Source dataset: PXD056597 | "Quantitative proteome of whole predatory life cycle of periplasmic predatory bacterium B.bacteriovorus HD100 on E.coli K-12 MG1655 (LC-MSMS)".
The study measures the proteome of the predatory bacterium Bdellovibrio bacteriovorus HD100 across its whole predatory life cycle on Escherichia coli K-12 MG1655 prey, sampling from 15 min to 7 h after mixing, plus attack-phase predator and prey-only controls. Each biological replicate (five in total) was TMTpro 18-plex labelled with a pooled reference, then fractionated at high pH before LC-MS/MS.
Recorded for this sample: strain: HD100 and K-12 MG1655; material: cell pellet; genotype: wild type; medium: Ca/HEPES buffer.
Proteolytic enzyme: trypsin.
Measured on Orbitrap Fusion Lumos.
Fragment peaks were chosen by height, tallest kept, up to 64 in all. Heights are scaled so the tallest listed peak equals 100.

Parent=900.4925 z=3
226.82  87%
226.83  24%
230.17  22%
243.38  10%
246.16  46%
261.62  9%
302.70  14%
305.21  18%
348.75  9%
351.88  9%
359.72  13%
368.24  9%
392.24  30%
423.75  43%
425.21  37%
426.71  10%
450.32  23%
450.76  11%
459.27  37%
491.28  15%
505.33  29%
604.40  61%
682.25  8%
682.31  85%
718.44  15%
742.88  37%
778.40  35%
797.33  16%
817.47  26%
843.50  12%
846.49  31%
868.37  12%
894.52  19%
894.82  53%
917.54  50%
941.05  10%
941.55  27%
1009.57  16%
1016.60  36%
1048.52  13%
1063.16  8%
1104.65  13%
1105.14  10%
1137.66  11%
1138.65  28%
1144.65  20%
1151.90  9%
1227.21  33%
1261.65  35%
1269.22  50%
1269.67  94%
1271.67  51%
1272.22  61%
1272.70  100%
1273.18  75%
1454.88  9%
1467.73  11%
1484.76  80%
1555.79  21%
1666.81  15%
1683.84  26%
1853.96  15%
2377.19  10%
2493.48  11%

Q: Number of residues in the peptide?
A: 19 residues in total.

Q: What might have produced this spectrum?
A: (+304.21)-SLVNQAVQAPSK(+304.21)ADQESYR
Assignment confidence: 0.99

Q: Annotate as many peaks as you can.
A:
305.21: cleaved tag
392.24: b1
425.21: y3
505.33: b2
604.40: b3
682.31: y5
718.44: b4
742.88: y10++
778.40: y11++
797.33: y6
846.49: b5
868.37: y7
894.82: parent-NH3+++
917.54: b6
1009.57: b14++
1016.60: b7
1048.52: y16++
1144.65: b8
1467.73: y10-NH3
1484.76: y10
1555.79: y11
1666.81: y12-NH3
1683.84: y12
1853.96: y14

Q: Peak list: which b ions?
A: b1, b2, b3, b4, b5, b6, b7, b8 and b14.

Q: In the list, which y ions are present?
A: y3, y5, y6, y7, y10, y11, y12, y14 and y16.

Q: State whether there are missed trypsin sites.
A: 1 in total, after K12.